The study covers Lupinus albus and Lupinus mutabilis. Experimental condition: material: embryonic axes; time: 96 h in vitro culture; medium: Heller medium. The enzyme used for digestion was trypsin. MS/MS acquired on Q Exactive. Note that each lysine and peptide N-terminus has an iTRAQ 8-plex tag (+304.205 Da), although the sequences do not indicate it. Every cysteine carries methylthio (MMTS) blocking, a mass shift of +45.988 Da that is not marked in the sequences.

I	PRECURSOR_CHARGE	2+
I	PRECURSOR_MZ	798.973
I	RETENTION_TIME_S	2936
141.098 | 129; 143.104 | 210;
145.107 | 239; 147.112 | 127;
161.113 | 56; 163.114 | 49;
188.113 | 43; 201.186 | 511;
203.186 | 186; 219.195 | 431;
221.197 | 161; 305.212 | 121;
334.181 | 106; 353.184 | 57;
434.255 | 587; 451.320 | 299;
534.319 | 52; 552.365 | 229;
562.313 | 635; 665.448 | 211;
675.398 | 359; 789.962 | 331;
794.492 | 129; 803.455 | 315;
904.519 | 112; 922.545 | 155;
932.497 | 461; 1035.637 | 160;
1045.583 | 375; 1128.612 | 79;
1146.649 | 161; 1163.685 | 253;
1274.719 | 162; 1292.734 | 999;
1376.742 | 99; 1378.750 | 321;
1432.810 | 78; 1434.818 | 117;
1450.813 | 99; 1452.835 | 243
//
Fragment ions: b(2) = 562.313 | b(1) = 434.255 | b(5) = 932.497 | b(6) = 1045.583 | b(3) = 675.398 | p-H2O(2+) = 789.962 | b(4) = 803.455 | y(1) = 451.320 | y(7) = 1163.685 | y(2) = 552.365 | y(3) = 665.448 | y(6) = 1035.637 | y(5) = 922.545 | y(4) = 794.492 | intact tag = 305.212 | b(7)-H2O = 1128.612 | a(2) = 534.319
Matches:
- EQIQELTK [99%]
PTMs: only the fixed ones | Molecular formula: C56[13C]14H121N17[15N]2O22 | Monoisotopic mass: 1595.9344 Da | Intensity explained: 50% | Bond coverage: 7 of 7 | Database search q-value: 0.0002 | Neutral mass: 1595.931 Da | Order not shown by the fragments: none